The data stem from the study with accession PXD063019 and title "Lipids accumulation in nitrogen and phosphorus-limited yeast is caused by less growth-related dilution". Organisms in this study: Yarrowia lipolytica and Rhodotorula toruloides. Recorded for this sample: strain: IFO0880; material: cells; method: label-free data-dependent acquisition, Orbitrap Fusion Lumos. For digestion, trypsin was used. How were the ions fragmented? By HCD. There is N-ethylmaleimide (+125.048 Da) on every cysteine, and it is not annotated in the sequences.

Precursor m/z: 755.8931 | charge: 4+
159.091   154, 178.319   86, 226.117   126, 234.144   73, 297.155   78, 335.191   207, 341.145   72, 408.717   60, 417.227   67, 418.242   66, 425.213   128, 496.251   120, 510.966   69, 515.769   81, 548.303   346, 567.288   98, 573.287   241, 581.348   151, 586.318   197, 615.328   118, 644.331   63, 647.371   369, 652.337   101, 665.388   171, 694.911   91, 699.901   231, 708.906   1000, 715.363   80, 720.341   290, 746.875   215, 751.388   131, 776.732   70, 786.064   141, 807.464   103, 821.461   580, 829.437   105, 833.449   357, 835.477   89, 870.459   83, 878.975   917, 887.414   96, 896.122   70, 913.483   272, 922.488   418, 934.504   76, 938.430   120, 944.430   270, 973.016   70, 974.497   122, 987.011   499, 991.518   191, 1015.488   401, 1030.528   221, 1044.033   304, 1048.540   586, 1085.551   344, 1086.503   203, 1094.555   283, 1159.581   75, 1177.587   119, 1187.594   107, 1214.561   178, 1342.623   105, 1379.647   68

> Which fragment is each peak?
234.144 -> y2, 335.191 -> y3, 548.303 -> y5, 647.371 -> y6, 833.449 -> y7, 417.227 -> y7 2+, 934.504 -> y8, 991.518 -> y9, 1048.540 -> y10, 1177.587 -> y11, 1379.647 -> y13, 974.497 -> y28 3+, 835.477 -> b8, 418.242 -> b8 2+, 581.348 -> b11 2+, 665.388 -> b13 2+, 708.906 -> b14 2+, 821.461 -> b16 2+, 878.975 -> b17 2+, 586.318 -> b17 3+, 922.488 -> b18 2+, 615.328 -> b18 3+, 987.011 -> b19 2+, 1044.033 -> b21 2+, 1094.555 -> b22 2+, 1187.594 -> b23 2+, 896.122 -> b26 3+, 408.717 -> y7-NH3 2+, 1030.528 -> y10-H2O, 515.769 -> y10-H2O 2+, 1159.581 -> y11-H2O, 699.901 -> b14-H2O 2+, 870.459 -> b17-NH3 2+, 913.483 -> b18-H2O 2+, 1085.551 -> b22-H2O 2+, 751.388 -> prec-H2O 4+, 226.117 -> int(PQ), 341.145 -> int(PQD), 159.091 -> immonium W

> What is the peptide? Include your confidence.
VGLRPPSQLGRPASPQDSEGGTWVNVTSK, probability 0.99

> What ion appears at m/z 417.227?
At m/z 417.227: y7 2+, corresponding to the last 7 residues (WVNVTSK), charge 2+.